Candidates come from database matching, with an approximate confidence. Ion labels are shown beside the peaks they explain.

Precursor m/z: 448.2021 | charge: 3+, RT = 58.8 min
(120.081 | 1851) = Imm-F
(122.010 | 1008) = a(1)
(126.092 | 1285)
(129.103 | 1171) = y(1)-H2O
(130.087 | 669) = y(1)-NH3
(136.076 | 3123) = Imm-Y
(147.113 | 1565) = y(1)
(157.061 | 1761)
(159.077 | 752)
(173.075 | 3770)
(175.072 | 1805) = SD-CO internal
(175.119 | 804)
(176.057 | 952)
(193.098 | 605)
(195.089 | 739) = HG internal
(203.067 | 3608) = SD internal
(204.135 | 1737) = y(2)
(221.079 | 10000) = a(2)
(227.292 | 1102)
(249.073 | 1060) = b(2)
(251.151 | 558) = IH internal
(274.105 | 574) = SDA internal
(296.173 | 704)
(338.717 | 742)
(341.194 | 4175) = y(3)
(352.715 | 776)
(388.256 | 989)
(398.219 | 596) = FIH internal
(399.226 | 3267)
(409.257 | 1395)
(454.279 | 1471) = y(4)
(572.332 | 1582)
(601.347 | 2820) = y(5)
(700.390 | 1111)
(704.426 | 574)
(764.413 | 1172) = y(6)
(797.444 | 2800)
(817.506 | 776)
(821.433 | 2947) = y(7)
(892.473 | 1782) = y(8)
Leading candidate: C[+45.9877]VSDAGYFIHGK (99%)
Chemical formula: C59H87N15O17S2; Monoisotopic mass: 1341.5846 Da; Precursor error: -0.1 ppm; Backbone bonds with an ion: 9 of 11; Observed mass: 1341.584 Da; Order not shown by the fragments: C1-V2, S3-D4

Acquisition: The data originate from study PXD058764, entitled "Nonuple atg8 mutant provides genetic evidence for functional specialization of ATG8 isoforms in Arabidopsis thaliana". Origin (species): Arabidopsis thaliana. Experimental condition: strain: Col-0; material: seedlings, 7-day-old; extract: streptavidin pull-down of biotinylated proteins, on-bead trypsin digest. Proteins were subjected to digestion with trypsin. Note that the data were acquired on Orbitrap Exploris 480 with HCD fragmentation.